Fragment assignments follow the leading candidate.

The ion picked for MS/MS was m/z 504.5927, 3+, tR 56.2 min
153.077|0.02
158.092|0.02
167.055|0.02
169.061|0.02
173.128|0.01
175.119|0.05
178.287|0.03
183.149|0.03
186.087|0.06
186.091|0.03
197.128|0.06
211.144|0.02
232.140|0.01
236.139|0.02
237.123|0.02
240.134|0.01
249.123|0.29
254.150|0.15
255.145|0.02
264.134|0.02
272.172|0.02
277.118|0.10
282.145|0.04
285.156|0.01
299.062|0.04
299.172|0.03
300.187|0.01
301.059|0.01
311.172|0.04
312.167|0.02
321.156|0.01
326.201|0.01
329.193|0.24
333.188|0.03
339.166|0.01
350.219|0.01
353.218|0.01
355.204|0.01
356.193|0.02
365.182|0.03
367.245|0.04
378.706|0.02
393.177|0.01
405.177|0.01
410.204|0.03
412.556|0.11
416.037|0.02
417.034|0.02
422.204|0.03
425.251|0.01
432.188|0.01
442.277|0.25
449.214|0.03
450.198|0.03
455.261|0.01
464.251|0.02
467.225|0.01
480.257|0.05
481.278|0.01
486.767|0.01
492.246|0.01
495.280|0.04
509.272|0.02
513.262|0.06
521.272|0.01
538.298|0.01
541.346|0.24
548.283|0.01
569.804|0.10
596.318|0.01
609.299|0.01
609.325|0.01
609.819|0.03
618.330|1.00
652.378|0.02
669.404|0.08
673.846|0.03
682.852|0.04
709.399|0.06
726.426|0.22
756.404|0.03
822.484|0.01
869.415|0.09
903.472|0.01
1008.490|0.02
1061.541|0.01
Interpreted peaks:
- 175.119: y1
- 232.140: y2
- 333.188: y3
- 480.257: y4
- 609.299: y5
- 869.415: y7
- 513.262: y8++
- 569.804: y9++
- 618.330: y10++
- 412.556: y10+++
- 682.852: y11++
- 277.118: b2
- 903.472: b7
- 158.092: y1-NH3
- 1008.490: y8-NH3
- 609.325: y10-H2O++
- 609.819: y10-NH3++
- 673.846: y11-H2O++
- 249.123: a2
- 183.149: int PI-CO
- 211.144: int PI
- 367.245: int PIR
- 756.404: int PIRPYE
Plausible peptides:
1. FEPIRPYEFTGR - near certain
Modified residues: none
Chemical formula: C71H102N18O19
Precursor error: -0.4 ppm
Explained intensity: 48%
Bond coverage: 10 of 11
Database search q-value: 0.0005
From protein: Sulfite reductase [NADPH] hemoprotein beta-component (cysI, Q8X7U2)
Protein's organism: Escherichia coli

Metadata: The sample was prepared from Escherichia coli. Experimental condition: run type: fraction series; strain: K12; material: affinity pull-down eluate from cell lysate; genotype: SPA-tagged rpoB; treatment: anti-FLAG pull-down, bait RpoB; extract: sulfo-SDA crosslinked tryptic peptides, peptide size exclusion fraction; fraction: SEC fraction 11. The peptides result from digestion with trypsin. Spectra were acquired on Orbitrap Fusion Lumos.